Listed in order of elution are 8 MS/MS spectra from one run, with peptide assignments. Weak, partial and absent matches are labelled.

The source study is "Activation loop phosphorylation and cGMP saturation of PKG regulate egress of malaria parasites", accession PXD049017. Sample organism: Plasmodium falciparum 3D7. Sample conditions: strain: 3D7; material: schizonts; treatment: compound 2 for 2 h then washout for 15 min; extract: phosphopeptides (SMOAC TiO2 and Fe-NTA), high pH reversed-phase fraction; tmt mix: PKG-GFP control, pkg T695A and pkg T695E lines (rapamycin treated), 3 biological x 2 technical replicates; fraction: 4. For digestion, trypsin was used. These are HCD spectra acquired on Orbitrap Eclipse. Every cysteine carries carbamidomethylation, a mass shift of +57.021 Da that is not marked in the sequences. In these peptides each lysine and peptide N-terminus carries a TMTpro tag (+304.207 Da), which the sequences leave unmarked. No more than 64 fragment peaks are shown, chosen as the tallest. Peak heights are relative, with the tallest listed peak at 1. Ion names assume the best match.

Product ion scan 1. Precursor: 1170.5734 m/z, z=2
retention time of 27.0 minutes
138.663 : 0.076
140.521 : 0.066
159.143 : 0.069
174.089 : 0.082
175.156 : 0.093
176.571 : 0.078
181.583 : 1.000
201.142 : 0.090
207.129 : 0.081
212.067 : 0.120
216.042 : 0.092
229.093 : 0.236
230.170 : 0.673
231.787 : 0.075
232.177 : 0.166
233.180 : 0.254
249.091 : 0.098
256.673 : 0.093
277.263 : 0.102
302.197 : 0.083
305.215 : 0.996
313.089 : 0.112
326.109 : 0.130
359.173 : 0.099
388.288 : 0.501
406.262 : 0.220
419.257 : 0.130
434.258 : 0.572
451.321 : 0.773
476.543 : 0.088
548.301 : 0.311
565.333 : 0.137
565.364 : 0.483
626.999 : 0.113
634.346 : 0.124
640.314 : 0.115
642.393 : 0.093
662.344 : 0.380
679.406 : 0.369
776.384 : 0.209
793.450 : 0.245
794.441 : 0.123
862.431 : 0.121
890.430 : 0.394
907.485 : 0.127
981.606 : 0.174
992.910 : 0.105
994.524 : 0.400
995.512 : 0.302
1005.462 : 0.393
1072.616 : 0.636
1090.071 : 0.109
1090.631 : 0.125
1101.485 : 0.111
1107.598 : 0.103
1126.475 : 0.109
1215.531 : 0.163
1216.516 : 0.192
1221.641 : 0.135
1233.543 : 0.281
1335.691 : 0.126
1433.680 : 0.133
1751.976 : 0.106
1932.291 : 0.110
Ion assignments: y1 at 451.321 | y2 at 565.364 | y3 at 679.406 | y4 at 793.450 | y5 at 907.485 | y6 at 994.524 | y9 at 1335.691 | b1 at 434.258 | b2 at 548.301 | b3 at 662.344 | b4 at 776.384 | b5 at 890.430 | b6 at 1005.462 | b8 at 1233.543 | b7-H2O at 1101.485 | b8-H2O at 1215.531 | b8-NH3 at 1216.516 | a1 at 406.262 | a3 at 634.346 | a5 at 862.431 | int NN at 229.093 | intact tag at 305.215
ID: ENNNNN[Deamidated]NNISNNNNK
Confidence: 0.98
Other candidates: none close
PTMs: deamidation on N6
Theoretical neutral mass: 2339.1347 Da
Matched intensity: 50%

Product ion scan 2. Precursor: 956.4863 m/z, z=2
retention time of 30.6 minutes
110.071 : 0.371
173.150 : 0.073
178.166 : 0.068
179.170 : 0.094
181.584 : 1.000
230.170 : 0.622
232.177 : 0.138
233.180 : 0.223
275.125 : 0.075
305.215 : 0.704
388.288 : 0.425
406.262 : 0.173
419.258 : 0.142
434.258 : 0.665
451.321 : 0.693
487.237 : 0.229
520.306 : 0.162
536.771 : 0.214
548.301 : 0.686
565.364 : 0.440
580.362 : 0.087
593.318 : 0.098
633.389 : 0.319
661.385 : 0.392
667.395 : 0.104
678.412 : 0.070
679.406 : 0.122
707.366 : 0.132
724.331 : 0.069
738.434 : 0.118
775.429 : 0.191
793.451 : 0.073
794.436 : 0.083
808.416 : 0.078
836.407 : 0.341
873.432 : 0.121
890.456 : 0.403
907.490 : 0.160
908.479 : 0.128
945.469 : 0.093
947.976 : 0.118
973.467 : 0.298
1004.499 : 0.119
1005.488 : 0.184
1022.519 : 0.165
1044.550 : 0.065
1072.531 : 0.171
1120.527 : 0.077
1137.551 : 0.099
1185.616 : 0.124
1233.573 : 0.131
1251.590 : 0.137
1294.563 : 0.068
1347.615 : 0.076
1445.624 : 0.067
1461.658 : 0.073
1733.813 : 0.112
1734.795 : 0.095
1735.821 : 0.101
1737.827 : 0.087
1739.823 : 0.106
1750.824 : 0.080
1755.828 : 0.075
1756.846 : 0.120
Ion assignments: y1 at 451.321 | y2 at 565.364 | y3 at 679.406 | y4 at 794.436 | y5 at 908.479 | y6 at 1022.519 | y7 at 1137.551 | y8 at 1251.590 | b1 at 434.258 | b2 at 548.301 | b3 at 661.385 | b4 at 775.429 | b5 at 890.456 | b6 at 1004.499 | b8 at 1233.573 | b9 at 1347.615 | b10 at 1461.658 | y6-NH3 at 1005.488 | y7-NH3 at 1120.527 | b5-NH3 at 873.432 | a1 at 406.262 | a2 at 520.306 | a3 at 633.389 | parent-NH3 2+ at 947.976 | intact tag at 305.215
ID: ENINDNNN[Deamidated]NNK
Confidence: 0.80
Other candidates: ENINDNN[Deamidated]NNNK, 0.10; ENINDN[Deamidated]NNNNK, 0.05

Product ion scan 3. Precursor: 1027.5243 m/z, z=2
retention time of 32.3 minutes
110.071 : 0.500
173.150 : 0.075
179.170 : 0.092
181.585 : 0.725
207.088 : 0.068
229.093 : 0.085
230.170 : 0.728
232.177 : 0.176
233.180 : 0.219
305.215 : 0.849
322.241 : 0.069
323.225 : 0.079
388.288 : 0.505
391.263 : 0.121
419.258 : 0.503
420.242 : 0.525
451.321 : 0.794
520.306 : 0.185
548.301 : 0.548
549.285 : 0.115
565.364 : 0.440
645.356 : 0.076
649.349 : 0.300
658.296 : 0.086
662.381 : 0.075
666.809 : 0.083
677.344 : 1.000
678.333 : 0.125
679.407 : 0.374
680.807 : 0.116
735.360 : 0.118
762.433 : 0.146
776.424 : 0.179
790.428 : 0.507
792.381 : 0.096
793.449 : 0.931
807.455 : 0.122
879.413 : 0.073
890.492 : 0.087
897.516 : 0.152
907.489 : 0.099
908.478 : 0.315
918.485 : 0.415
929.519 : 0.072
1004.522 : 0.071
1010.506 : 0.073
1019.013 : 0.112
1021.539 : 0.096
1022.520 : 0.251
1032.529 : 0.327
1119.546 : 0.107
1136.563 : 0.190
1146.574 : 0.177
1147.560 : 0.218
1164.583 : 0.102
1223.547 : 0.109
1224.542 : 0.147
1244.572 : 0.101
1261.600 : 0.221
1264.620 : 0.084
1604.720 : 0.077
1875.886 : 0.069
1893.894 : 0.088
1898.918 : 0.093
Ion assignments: y1 at 451.321 | y2 at 565.364 | y3 at 679.407 | y4 at 793.449 | y5 at 908.478 | y6 at 1022.520 | y7 at 1136.563 | y8 at 1264.620 | b1 at 419.258 | b2 at 548.301 | b3 at 677.344 | b4 at 790.428 | b5 at 918.485 | b6 at 1032.529 | b7 at 1146.574 | b8 at 1261.600 | y3-NH3 at 662.381 | y4-NH3 at 776.424 | y7-NH3 at 1119.546 | b8-NH3 at 1244.572 | a1 at 391.263 | a2 at 520.306 | a3 at 649.349 | a4 at 762.433 | a5 at 890.492 | parent-NH3 2+ at 1019.013 | int NN at 229.093 | intact tag at 305.215
ID: NEELQNNN[Deamidated]NNNK
Confidence: 0.98
Other candidates: none close
PTMs: deamidation on N8
Theoretical neutral mass: 2053.0322 Da
Matched intensity: 60%

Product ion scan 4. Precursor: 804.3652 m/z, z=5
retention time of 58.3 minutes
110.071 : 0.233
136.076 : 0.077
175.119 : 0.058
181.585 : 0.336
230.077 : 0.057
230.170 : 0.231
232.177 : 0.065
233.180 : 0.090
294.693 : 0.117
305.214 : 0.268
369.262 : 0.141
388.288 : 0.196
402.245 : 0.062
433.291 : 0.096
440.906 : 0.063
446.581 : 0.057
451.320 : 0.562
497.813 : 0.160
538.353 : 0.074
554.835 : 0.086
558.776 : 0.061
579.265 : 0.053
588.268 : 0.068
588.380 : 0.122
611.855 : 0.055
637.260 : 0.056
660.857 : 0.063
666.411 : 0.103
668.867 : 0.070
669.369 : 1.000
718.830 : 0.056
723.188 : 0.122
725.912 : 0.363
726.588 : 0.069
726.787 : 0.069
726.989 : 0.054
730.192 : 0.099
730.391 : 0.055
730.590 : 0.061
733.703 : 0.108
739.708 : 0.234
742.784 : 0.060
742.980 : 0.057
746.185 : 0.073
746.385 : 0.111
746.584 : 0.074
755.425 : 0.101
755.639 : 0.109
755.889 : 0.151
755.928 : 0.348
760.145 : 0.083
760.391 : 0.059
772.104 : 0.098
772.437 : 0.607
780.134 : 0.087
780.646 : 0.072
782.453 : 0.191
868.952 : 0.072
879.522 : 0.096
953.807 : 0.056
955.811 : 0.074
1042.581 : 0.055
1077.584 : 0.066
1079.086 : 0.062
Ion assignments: y1 at 451.320 | y2 at 588.380 | y2 2+ at 294.693 | b1 2+ at 369.262 | b2 2+ at 433.291 | b3 2+ at 497.813 | b4 2+ at 554.835 | b5 2+ at 611.855 | b6 2+ at 669.369 | b7 2+ at 725.912 | b8 2+ at 782.453 | b6-NH3 2+ at 660.857 | imm. H at 110.071 | imm. Y at 136.076 | intact tag at 305.214
ID: KQENNDILTTNNNDY[Phospho]S[Phospho]HDNSNDNHK isolated at M+1
Confidence: 0.10
Other candidates: KQENNDILTT[Phospho]NNNDYS[Phospho]HDNSNDNHK isolated at M+1, 0.10; KQENNDILT[Phospho]TNNN[Deamidated]DYSHDNS[Phospho]NDNHK, 0.05; KQENNDILT[Phospho]TNNNDYSHDNS[Phospho]NDN[Deamidated]HK, 0.05

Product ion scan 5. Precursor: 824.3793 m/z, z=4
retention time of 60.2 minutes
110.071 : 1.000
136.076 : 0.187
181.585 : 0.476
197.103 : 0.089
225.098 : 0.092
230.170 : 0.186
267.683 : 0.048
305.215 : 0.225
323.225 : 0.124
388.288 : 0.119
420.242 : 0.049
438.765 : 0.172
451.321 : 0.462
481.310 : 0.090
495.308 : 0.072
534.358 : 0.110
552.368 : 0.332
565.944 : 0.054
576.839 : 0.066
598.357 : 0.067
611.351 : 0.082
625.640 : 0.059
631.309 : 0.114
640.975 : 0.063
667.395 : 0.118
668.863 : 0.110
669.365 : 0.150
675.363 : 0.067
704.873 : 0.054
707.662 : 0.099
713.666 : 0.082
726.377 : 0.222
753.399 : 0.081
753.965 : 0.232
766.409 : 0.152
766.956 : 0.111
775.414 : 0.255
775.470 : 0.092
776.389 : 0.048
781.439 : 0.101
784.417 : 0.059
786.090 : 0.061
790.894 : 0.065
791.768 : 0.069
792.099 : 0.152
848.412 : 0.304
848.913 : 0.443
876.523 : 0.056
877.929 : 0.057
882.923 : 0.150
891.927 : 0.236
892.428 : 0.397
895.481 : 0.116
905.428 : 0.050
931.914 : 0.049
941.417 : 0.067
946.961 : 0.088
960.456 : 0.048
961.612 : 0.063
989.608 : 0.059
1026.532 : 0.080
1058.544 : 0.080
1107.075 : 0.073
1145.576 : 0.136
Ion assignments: y1 at 451.321 | y2 at 552.368 | y3 at 667.395 | y4 at 781.439 | y5 at 895.481 | y6 at 1058.544 | y7 at 1145.576 | b4 at 775.470 | b5 at 876.523 | b5 2+ at 438.765 | b6 at 989.608 | b6 2+ at 495.308 | b7 2+ at 576.839 | y2-H2O at 534.358 | y2-H2O 2+ at 267.683 | b8-H3PO4 2+ at 611.351 | b9-H3PO4 2+ at 668.863 | b10-H3PO4 2+ at 726.377 | b11-H3PO4 2+ at 790.894 | b12-H3PO4 2+ at 848.412 | b13-H3PO4 2+ at 891.927 | b13-H2O 2+ at 931.914 | b14-H3PO4 2+ at 960.456 | a6 at 961.612 | int SH-CO at 197.103 | int SH at 225.098 | imm. H at 110.071 | imm. Y at 136.076 | intact tag at 305.215 | b9-H3PO4 2+ isotope at 669.365 | b12-H3PO4 2+ isotope at 848.913 | b13-H3PO4 2+ isotope at 892.428
ID: RQSVTIYS[Phospho]DDEDSHMSYNNDTK isolated at M+1
Confidence: 0.99
Other candidates: none close
PTMs: phosphorylation on S8
Theoretical neutral mass: 3292.4841 Da
Matched intensity: 62%

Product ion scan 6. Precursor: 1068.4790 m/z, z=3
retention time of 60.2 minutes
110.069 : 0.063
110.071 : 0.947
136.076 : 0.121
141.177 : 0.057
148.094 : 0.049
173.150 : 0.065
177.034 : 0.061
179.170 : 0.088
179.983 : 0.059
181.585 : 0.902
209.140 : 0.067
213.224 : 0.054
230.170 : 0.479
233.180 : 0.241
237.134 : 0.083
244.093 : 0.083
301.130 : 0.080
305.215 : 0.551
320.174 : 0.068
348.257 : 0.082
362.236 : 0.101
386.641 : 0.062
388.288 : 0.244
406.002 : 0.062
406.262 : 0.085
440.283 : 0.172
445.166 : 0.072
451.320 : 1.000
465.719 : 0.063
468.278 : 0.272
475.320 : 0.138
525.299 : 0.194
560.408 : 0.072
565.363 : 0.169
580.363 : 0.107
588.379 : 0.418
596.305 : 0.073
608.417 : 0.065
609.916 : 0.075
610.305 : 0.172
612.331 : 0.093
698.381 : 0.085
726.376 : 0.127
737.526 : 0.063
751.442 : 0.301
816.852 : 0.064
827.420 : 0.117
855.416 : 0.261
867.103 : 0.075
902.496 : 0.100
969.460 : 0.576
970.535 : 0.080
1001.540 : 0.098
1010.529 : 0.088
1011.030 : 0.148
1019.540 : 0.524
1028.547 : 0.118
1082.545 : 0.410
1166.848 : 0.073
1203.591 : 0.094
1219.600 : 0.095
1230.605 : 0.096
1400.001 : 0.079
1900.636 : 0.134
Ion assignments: y1 at 451.320 | y2 at 588.379 | y3 at 751.442 | y5 at 1001.540 | y7 at 1230.605 | b1 at 468.278 | b2 at 525.299 | b3 at 612.331 | b4 at 726.376 | b5 at 855.416 | b6 at 969.460 | b7 at 1082.545 | b8 at 1219.600 | b8 2+ at 610.305 | a1 at 440.283 | a4 at 698.381 | a5 at 827.420 | int HV-CO at 209.140 | int HV at 237.134 | int NE at 244.093 | int YH at 301.130 | int SNEN at 445.166 | imm. H at 110.071 | imm. Y at 136.076 | intact tag at 305.215
ID: YGSNENLHVNS[Phospho]DEENDSYYHK isolated at M+1
Confidence: 0.95
Other candidates: YGSNENLHVN[Deamidated]S[Phospho]DEENDSYYHK, 0.05
PTMs: phosphorylation on S11
Theoretical neutral mass: 3201.4174 Da
Matched intensity: 55%

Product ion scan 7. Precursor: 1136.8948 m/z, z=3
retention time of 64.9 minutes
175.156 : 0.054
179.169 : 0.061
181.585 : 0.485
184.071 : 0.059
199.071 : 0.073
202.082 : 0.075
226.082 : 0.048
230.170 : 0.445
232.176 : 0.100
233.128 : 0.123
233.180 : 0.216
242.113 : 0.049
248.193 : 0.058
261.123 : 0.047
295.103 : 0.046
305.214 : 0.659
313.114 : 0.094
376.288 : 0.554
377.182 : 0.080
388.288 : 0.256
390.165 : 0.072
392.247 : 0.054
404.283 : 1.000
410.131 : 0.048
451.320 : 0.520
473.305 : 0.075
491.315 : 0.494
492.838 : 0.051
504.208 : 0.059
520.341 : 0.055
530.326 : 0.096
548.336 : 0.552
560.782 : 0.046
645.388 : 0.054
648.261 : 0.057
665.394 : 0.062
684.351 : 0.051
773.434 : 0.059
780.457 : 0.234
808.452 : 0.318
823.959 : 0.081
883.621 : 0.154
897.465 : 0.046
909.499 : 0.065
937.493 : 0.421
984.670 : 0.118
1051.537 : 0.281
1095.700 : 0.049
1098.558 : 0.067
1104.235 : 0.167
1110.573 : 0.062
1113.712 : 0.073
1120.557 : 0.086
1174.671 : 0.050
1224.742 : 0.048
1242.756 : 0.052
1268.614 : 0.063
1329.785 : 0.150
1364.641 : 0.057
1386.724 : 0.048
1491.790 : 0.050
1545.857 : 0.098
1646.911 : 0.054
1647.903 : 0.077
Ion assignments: y1 at 451.320 | y2 at 883.621 | y3 at 984.670 | y3 2+ at 492.838 | y4 at 1113.712 | y5 at 1242.756 | y6 at 1329.785 | y6 2+ at 665.394 | y8 at 1545.857 | y8 2+ at 773.434 | y9 at 1646.911 | y9 2+ at 823.959 | b1 at 404.283 | b2 at 491.315 | b3 at 548.336 | b4 at 645.388 | b5 at 808.452 | b6 at 937.493 | b7 at 1051.537 | y4-H2O at 1095.700 | y5-H2O at 1224.742 | b2-H2O at 473.305 | b3-H2O at 530.326 | b8-H3PO4 at 1120.557 | a1 at 376.288 | a3 at 520.341 | a5 at 780.457 | a6 at 909.499 | int NS-H2O at 184.071 | int NS at 202.082 | int PY-CO at 233.128 | int SGP at 242.113 | int PY at 261.123 | int PYE at 390.165 | int PYEN at 504.208 | intact tag at 305.214 | y9 isotope at 1647.903
ID: VSGPYENS[Phospho]ENSNVTSESEETKK isolated at M+1
Confidence: 0.70
Other candidates: VSGPYENSENS[Phospho]NVTSESEETKK isolated at M+1, 0.20; VSGPYENS[Phospho]EN[Deamidated]SNVTSESEETKK, 0.05

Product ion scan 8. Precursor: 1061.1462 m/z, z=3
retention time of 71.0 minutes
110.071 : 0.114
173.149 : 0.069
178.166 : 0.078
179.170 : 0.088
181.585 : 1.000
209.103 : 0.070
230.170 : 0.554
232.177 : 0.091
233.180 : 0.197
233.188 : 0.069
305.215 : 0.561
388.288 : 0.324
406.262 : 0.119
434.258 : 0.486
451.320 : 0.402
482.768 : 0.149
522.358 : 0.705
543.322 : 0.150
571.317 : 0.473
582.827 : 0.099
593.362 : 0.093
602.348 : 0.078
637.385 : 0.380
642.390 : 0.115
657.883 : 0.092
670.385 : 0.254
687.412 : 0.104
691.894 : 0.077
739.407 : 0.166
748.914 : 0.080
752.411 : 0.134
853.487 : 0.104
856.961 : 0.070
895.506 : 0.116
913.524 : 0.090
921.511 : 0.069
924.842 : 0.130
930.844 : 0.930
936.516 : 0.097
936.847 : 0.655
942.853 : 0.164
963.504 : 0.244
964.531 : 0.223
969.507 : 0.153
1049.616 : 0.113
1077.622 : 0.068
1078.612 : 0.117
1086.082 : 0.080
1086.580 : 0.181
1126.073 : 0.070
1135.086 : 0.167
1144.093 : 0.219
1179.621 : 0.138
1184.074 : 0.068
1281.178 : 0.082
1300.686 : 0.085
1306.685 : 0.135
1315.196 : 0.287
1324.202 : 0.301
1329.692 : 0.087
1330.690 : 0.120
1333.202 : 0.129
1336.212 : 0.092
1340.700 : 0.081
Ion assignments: y1 at 451.320 | y2 at 522.358 | y3 at 637.385 | y4 at 752.411 | b1 at 434.258 | b2 at 571.317 | b3 at 670.385 | y7-H3PO4 2+ at 691.894 | y8-H3PO4 2+ at 748.914 | b4-H3PO4 at 739.407 | b5-H3PO4 at 895.506 | a1 at 406.262 | a2 at 543.322 | a3 at 642.390 | imm. H at 110.071 | intact tag at 305.215
ID: EHVS[Phospho]RS[Phospho]IS[Phospho]FNS[Phospho]EKDDAK
Confidence: 0.55
Other candidates: none close